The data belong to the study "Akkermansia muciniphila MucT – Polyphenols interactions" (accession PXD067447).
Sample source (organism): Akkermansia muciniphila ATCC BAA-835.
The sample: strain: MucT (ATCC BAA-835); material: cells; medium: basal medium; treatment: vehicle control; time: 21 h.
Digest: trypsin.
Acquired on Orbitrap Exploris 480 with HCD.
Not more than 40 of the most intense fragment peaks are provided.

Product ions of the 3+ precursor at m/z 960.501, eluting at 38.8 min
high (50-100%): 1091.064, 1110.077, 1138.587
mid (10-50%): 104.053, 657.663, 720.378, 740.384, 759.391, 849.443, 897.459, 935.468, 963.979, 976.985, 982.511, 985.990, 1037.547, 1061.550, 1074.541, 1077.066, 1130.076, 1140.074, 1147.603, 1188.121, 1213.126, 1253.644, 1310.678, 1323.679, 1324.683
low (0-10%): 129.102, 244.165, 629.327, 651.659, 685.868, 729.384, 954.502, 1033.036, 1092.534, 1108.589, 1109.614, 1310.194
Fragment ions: 244.165 y(2)+, 1037.547 y(9)+, 1108.589 y(10)+, 1323.679 y(12)+, 1310.678 y(24)++, 629.327 b(11)++, 685.868 b(12)++, 729.384 b(13)++, 129.102 y(1)-H2O+, 720.378 b(13)-H2O++, 963.979 b(18)-NH3++, 954.502 p-H2O+++, 104.053 Imm-M, 1324.683 y(12)+ isotope
Best match: KMRDVAQEIQ(deam)GLSVSQATDILSYTPK
Estimated confidence: 40%
Also possible: KMRDVAQ(deam)EIQGLSVSQATDILSYTPK (confidence 35%)